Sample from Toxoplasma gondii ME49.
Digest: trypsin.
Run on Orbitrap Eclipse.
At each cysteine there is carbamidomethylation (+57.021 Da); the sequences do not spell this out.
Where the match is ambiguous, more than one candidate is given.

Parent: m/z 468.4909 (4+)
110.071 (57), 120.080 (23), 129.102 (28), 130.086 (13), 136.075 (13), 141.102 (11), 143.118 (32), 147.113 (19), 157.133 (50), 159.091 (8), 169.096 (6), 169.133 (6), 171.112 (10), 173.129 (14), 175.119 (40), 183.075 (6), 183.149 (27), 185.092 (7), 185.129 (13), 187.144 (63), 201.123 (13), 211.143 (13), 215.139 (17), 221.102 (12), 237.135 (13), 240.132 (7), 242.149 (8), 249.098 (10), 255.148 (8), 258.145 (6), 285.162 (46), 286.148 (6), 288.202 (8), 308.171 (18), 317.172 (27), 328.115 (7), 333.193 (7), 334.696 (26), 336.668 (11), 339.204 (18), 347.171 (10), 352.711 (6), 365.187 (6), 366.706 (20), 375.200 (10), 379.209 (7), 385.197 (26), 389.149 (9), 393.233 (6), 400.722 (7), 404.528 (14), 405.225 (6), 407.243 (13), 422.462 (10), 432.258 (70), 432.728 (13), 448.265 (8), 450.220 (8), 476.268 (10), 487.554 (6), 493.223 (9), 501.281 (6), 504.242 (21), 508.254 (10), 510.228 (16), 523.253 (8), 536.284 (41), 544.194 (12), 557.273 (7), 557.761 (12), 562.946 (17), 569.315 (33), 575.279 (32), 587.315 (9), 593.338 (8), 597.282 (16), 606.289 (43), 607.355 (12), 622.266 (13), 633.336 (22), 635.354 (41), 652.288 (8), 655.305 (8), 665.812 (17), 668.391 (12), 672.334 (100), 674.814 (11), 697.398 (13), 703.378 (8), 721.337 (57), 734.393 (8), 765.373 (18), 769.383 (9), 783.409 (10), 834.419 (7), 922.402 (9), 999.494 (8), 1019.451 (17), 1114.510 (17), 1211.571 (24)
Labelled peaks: 175.119 y(1) +R | 288.202 y(2) +L | 432.258 y(4) +GS | 569.315 y(5) +H | 285.162 y(5)++ | 668.391 y(6) +V | 334.696 y(6)++ | 783.409 y(7) +D | 999.494 y(9) +DT | 1114.510 y(10) +D | 557.761 y(10)++ | 1211.571 y(11) +P | 606.289 y(11)++ | 404.528 y(11)+++ | 674.814 y(12)++ +H | 450.220 y(12)+++ | 562.946 y(15)+++ +PLQ | 422.462 y(15)++++ | 185.129 b(2) +AL | 597.282 y(11)-H2O++ | 665.812 y(12)-H2O++ | 157.133 a(2) | 258.145 internal GSL | 328.115 internal PDD | 339.204 internal PLQ | 379.209 internal LQH | 544.194 internal PDDTD | 110.071 immonium H
Suggested sequence: ALPLQHPDDTDVHGSLR (confidence 99%)
PTMs: none | Elemental formula: C80H127N25O27